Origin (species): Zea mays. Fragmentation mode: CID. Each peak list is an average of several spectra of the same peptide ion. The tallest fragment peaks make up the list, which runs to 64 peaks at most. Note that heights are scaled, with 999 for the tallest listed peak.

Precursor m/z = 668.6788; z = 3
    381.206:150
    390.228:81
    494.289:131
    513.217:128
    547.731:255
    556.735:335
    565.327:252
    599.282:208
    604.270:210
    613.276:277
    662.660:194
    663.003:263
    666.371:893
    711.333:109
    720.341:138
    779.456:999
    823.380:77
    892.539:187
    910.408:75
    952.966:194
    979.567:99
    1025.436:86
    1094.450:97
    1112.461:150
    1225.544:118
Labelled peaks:
- y3 +SFK, 381.206
- y4 +L, 494.289
- y5 +A, 565.327
- y6 +T, 666.371
- y7 +L, 779.456
- y7++, 390.228
- y8 +L, 892.539
- y9 +S, 979.567
- y18++, 952.966
- b8, 823.380
- b9 +S, 910.408
- b10 +D, 1025.436
- b10++, 513.217
- b11 +S, 1112.461
- b11++, 556.735
- b12 +L, 1225.544
- b12++, 613.276
- b14++ +LT, 720.341
- b11-H2O, 1094.450
- b11-H2O++, 547.731
- b12-H2O++, 604.270
- b14-H2O++, 711.333
- precursor-H2O+++, 662.660
- precursor-H2O+++ isotope, 663.003
Peptide: VGIC(+57.02)HQAGSDSLLTALSFK
Estimated confidence: secure, 99%
Modifications: carbamidomethylation on C4
Chemical formula: C87H142N24O28S
Calculated monoisotopic mass: 2003.0146 Da
Explained intensity: 96%
Order taken from the database: G2-G8, S17-K19